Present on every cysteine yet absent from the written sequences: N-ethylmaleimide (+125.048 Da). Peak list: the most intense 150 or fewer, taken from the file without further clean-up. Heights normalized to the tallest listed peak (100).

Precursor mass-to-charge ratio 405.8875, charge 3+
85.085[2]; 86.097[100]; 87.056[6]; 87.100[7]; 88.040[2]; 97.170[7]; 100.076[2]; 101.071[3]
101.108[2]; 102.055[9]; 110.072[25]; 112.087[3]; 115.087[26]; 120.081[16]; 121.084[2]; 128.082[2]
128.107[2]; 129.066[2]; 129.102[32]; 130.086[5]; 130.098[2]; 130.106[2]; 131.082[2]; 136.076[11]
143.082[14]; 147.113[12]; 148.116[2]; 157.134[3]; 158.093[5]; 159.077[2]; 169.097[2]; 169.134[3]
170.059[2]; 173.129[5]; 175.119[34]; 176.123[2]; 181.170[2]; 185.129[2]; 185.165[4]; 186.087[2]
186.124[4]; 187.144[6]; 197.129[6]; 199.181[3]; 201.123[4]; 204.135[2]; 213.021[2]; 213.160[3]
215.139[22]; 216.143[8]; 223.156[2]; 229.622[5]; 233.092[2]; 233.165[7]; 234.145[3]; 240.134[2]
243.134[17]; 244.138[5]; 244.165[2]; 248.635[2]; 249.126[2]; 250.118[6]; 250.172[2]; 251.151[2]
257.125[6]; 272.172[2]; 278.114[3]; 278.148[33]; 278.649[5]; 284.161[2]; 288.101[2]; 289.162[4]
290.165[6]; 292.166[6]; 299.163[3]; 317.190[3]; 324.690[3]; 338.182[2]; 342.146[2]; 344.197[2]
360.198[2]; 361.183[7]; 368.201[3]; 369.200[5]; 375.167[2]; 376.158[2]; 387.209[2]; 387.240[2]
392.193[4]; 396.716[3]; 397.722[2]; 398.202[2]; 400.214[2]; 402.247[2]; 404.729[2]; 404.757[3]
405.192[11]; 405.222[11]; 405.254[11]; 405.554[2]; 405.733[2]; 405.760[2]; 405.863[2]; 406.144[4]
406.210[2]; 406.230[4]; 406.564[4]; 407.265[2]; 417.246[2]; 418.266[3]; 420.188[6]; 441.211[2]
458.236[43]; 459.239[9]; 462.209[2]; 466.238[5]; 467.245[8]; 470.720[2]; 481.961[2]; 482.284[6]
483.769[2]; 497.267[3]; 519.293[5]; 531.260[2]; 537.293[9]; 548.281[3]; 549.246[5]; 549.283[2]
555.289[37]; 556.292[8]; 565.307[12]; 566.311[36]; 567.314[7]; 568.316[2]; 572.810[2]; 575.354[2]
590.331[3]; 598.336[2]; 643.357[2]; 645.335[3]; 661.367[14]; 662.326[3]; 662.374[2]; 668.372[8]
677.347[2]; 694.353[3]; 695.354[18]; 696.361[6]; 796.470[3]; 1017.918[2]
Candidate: AANYKIPPADR, 0.99
Modified residues: none; Formula: C54H86N16O16; Precursor mass error: -0.1 ppm; Explained intensity: 47%; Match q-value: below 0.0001; Protein's organism: Drosophila melanogaster; Neutral mass: 1214.641 Da
Ions assigned:
- 86.097: L/I immonium
- 87.056: N immonium
- 87.100: L/I immonium iso1
- 88.040: D immonium
- 101.108: K immonium
- 112.087: R-17 immonium
- 115.087: a2
- 136.076: Y immonium
- 143.082: b2
- 158.093: y1-17
- 169.097: int(PA)
- 175.119: y1
- 176.123: y1 iso1
- 186.087: int(AN)
- 229.622: y4(2+)
- 250.118: int(NY-28)
- 257.125: b3
- 278.114: int(NY)
- 278.148: y5(2+)
- 278.649: y5(2+) iso1
- 292.166: int(YK)
- 361.183: y3
- 392.193: a4
- 400.214: precursor-17(3+)
- 406.210: int(NYK)
- 420.188: b4
- 441.211: y4-17
- 458.236: y4
- 459.239: y4 iso1
- 519.293: int(NYKI)
- 531.260: b5-17
- 537.293: y9(2+)
- 548.281: b5
- 549.283: b5 iso1
- 555.289: y5
- 556.292: y5 iso1
- 572.810: y10(2+)
- 643.357: b6-18
- 661.367: b6
- 662.374: b6 iso1
- 668.372: y6
- 796.470: y7

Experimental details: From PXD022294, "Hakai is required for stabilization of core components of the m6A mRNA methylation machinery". The sample analysed here came from Drosophila melanogaster. Sample conditions: strain: S2R+; material: cells; genotype: control knockdown (lacZ dsRNA). The peptides result from digestion with trypsin. The measurements used Q Exactive Plus as the mass spectrometer and HCD for fragmentation.